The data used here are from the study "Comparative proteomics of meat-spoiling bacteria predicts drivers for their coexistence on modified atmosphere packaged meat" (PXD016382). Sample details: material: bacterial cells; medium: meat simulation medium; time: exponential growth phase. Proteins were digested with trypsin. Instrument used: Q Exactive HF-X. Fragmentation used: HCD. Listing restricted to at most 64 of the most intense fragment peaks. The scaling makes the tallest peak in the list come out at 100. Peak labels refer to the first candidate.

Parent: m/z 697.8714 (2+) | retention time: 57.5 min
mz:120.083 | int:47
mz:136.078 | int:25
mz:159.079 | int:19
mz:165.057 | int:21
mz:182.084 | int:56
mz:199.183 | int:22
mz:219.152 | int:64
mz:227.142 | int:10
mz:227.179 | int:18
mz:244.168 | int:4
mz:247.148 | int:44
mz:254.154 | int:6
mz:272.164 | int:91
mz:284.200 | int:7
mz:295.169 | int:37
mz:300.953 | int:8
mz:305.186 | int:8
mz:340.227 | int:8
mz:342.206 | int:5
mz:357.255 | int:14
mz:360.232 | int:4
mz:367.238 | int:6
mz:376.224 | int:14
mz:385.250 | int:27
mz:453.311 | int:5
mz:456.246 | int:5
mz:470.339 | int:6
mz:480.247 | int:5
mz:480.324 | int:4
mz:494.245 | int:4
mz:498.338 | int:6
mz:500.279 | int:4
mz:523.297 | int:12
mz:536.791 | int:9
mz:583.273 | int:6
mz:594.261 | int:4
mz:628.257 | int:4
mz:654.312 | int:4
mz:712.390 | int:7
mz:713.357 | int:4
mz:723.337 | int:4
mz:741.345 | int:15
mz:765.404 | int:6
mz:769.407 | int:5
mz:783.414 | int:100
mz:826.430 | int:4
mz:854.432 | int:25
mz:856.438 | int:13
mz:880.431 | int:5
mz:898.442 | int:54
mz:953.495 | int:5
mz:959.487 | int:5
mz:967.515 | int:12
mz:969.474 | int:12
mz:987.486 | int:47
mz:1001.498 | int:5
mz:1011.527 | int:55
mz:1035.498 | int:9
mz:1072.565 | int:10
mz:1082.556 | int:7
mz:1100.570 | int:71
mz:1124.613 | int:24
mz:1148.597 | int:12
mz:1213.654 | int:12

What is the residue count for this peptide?
Residues: 13.

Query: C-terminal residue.
That is tyrosine (Y).

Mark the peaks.
immonium F at 120.083; immonium Y at 136.078; SA internal at 159.079; y1 at 182.084; LL-CO internal at 199.183; a2 at 219.152; LL internal at 227.179; b2 at 247.148; LSA-H2O internal at 254.154; LSA internal at 272.164; y2 at 295.169; b3 at 360.232; b10++ at 494.245; b7 at 712.390; b8 at 769.407; b9 at 856.438; a10 at 959.487; b10-H2O at 969.474; b10 at 987.486; y10 at 1035.498; b11-H2O at 1082.556; b11 at 1100.570; y11 at 1148.597; b12 at 1213.654

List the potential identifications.
FVLSAGHGSMLLY
Est. probability: 99%
Next best: none found

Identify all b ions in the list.
b2, b3, b7, b8, b9, b10, b11 and b12.

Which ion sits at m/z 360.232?
Peak at m/z 360.232, assigned b3: the first 3 residues (FVL), charge 1+.

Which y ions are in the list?
y1, y2, y10 and y11.

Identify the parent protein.
Transketolase (tkt, A0AAW8R8E8, Carnobacterium divergens), residues 62 to 74; number of other genes with the same peptide: 2.